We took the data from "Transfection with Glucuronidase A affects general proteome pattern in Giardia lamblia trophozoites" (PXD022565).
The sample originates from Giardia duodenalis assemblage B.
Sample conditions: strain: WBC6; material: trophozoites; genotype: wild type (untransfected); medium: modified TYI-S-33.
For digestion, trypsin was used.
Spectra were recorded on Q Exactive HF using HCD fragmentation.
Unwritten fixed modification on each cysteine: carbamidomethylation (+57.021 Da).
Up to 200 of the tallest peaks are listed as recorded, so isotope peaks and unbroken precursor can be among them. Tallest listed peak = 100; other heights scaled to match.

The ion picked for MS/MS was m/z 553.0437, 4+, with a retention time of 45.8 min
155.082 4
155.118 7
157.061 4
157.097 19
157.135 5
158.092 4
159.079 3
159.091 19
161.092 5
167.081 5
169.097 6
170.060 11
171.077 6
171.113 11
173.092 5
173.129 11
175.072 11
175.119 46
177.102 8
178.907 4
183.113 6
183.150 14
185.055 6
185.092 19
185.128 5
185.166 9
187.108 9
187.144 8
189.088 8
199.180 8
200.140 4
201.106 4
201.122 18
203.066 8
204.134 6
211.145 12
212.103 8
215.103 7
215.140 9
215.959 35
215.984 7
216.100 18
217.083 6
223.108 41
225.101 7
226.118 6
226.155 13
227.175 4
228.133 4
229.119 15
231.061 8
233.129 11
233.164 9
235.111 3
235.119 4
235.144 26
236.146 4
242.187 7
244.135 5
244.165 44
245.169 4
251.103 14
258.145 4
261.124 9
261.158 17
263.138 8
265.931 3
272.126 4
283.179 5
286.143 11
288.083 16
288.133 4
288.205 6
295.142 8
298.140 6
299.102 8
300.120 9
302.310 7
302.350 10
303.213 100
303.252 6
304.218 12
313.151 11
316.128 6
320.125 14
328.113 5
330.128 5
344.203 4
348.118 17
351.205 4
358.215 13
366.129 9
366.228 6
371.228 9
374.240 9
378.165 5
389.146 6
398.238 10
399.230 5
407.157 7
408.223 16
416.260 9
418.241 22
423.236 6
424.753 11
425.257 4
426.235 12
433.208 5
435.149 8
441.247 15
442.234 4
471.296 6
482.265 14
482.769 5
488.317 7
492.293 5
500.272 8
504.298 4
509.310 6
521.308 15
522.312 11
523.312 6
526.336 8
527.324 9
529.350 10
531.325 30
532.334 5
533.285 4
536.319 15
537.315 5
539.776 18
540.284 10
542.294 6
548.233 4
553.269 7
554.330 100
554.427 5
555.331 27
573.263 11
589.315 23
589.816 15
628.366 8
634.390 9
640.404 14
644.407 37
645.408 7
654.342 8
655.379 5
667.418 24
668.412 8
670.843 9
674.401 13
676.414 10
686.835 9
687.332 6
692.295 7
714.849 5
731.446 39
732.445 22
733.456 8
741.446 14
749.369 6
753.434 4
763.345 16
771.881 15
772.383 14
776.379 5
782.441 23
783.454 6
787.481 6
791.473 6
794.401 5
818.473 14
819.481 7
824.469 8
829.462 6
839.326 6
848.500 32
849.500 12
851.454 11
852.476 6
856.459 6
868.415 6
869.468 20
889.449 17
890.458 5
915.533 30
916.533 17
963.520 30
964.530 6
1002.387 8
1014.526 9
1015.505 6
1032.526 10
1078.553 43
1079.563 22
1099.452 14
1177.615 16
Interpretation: KPGGTLLDSYVDDGFLLDKR
ID confidence: 0.99
PTMs: none; Precursor error: +1.4 ppm; Explained intensity: 36%; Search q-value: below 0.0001; From protein: CCT-beta (QR46_4796, A0A132NMI2); Species: Giardia duodenalis; Precursor neutral mass: 2208.146 Da
Interpreted peaks: 303.213 is y2; 175.119 is y1; 1078.553 is y9; 644.407 is y5; 848.500 is y7; 963.520 is y8; 531.325 is y4; 667.418 is b7; 782.441 is b8; 589.315 is y10++; 1079.563 is y9 isotope; 418.241 is y3; 869.468 is b9; 539.776 is y9++; 216.100 is int. GGT; 348.118 is int. DSY-H2O; 1177.615 is y10; 288.083 is int. DDG; 536.319 is b6-H2O; 589.816 is y10++ isotope; 771.881 is y13++; 441.247 is b5; 482.265 is y8++; 772.383 is y13++ isotope; 320.125 is int. DGF; 226.155 is b2; 426.235 is b9-H2O++; 304.218 is y2 isotope; 849.500 is y7 isotope; 851.454 is b9-H2O; 424.753 is y7++; 313.151 is int. PGGT; 1032.526 is b10; 670.843 is y11++; 366.129 is int. DSY; 1014.526 is b10-H2O; 212.103 is int. PGG; 435.149 is int. DDGF; 645.408 is y5 isotope; 1015.505 is b10-NH3; 423.236 is b5-H2O; 791.473 is y6; 964.530 is y8 isotope; 330.128 is int. VDD; 283.179 is b3; 378.165 is int. YVD; 482.769 is y8++ isotope; 433.208 is int. DGFL; 425.257 is y7++ isotope; 158.092 is y1-NH3